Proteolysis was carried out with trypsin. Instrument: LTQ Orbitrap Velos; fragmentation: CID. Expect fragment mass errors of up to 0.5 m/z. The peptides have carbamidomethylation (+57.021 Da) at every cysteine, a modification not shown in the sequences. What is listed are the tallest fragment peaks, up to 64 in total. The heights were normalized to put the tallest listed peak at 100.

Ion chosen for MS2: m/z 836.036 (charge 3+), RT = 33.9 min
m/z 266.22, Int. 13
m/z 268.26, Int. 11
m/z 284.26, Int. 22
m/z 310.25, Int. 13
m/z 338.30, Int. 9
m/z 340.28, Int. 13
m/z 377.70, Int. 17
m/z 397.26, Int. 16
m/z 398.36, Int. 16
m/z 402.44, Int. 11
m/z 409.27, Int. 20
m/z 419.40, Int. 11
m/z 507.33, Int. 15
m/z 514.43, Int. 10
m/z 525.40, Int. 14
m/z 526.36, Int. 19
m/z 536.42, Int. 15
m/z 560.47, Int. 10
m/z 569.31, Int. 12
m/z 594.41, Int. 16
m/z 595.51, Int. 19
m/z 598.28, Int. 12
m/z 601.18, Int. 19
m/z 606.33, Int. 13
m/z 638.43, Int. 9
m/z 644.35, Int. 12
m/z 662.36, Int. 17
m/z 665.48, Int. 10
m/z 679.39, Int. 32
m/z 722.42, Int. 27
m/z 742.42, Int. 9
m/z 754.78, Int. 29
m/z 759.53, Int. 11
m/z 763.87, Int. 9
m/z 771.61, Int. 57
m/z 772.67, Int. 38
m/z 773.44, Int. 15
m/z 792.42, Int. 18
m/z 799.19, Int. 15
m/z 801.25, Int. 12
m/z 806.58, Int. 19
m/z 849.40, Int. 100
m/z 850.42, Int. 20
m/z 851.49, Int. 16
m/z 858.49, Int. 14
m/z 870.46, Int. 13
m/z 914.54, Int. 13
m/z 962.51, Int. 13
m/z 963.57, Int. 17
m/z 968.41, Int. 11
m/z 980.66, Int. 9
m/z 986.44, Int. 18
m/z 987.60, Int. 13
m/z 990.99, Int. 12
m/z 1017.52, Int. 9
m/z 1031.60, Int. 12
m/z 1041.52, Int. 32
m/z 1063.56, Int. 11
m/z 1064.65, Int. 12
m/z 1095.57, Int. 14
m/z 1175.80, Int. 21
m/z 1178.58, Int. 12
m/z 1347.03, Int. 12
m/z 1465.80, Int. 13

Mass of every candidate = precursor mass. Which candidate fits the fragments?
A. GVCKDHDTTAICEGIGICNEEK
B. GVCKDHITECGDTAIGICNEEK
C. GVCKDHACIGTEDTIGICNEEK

Which one? C, GVCKDHACIGTEDTIGICNEEK.

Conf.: 99%
Fragment matches: 340.28: y5(2+) or b6-H2O(2+) | 560.47: b5 | 662.36: y5-NH3 | 679.39: y5 | 722.42: b13(2+) | 792.42: y6 | 849.40: y7 | 850.42: y7 isotope | 914.54: b17(2+) | 962.51: y8 | 1031.60: y18(2+) | 1041.52: b9 | 1063.56: y9 | 1095.57: y19(2+) | 1175.80: y20(2+) | 1178.58: y10 | 1465.80: y13